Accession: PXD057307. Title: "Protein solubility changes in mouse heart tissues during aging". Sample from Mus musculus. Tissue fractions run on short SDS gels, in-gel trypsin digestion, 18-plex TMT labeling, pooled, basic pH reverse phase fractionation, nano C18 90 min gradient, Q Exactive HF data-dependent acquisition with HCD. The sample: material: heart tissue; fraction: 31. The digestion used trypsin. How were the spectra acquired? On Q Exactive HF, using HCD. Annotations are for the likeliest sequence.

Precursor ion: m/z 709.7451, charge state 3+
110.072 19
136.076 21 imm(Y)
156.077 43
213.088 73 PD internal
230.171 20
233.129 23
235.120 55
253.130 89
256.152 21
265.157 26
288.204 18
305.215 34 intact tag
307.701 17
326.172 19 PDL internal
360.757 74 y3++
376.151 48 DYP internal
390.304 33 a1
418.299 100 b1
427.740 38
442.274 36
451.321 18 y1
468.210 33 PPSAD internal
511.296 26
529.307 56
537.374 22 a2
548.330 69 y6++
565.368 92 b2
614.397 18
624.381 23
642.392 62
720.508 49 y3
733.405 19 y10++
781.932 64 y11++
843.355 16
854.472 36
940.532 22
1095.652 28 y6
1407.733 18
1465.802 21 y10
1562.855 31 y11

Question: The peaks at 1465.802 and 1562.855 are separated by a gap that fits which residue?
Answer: Measured gap 97.053 versus residue mass 97.053: a match to proline (P).

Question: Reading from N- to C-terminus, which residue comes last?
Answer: Lysine, written K.

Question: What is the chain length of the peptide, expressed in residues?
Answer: It has 13 residues.

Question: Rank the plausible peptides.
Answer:
- [TMTpro]-LFPPSADYPDLRK[TMTpro] (prob. 0.99)

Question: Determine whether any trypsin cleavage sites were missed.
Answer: 1; cleavage was missed after R12.

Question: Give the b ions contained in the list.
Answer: b1 and b2.

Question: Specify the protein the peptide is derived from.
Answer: Creatine kinase S-type, mitochondrial (Ckmt2, Q6P8J7), residues 47 to 59.